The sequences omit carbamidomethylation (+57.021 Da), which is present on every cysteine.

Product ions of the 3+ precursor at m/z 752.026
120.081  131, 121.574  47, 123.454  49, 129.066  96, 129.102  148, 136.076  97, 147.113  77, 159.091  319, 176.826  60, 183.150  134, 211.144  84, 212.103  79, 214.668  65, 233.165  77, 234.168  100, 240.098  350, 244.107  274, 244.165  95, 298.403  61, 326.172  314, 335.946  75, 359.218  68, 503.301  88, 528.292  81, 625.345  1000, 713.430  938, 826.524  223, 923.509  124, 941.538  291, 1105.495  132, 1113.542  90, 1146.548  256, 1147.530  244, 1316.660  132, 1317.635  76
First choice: [Gln->pyro-Glu]-QQEQDPTNLYMANLPPHFK
Confidence: 90%
Elemental formula: C101H148N26O31S; Theoretical neutral mass: 2253.0525 Da; Explained intensity: 32%; Bond coverage: 5 of 18; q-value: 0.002
Marked peaks:
ion	m/z
y1	147.113
y4	528.292
y5	625.345
y8	923.509
b2	240.098
y1-H2O	129.102
a2	212.103
imm F	120.081
imm Y	136.076

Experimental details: The study covers Spodoptera frugiperda and Trichoplusia ni. Recorded for this sample: strain: High Five; material: cells; extract: tryptic peptides, high pH reversed-phase prefractionated; method: MaxQuant Andromeda peak list, HCD FTMS. Digestion enzyme: trypsin. These are deconvoluted peaks, so an ion of higher charge, the precursor included, can appear at its 1+ m/z.